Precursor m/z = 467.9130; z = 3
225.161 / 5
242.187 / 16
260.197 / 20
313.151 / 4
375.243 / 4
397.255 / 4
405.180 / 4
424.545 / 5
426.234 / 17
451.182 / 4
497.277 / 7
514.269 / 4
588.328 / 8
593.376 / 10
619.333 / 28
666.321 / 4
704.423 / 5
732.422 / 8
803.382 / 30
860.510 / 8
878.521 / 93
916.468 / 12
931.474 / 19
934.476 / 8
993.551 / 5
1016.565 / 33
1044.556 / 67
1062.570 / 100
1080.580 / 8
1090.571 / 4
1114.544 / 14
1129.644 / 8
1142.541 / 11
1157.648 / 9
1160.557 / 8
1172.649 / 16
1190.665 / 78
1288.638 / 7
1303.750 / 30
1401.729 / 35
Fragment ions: 260.197 y(2), 397.255 y(3), 593.376 y(5), 375.243 y(6)^2+, 878.521 y(7), 993.551 y(8), 497.277 y(8)^2+, 1160.557 y(9), 1288.638 y(10), 242.187 b(2), 405.180 b(6)^2+, 1142.541 b(9), 860.510 y(7)-H2O, 1062.570 y(9)-H3PO4, 1190.665 y(10)-H3PO4, 225.161 b(2)-NH3, 426.234 b(4)-H3PO4, 1044.556 b(9)-H3PO4, 1157.648 b(10)-H3PO4, 1114.544 a(9), 1401.729 parent
Call: LKS[Phospho]DERPVHIK (confidence 99%)
Mods: phosphorylation on S3
Formula: C58H101N18O20P
Calculated monoisotopic mass: 1400.7177 Da
Precursor error: -0.4 ppm
Explained intensity: 69%
Cleavages seen: 8 of 10
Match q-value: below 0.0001

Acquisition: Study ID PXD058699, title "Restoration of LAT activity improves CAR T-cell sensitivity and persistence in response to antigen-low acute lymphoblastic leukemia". organism=Homo sapiens. Protein digestion was performed with trypsin. Acquired on Q Exactive HF-X. Fragment m/z values are singly charged equivalents where a charge could be assigned, and as recorded otherwise.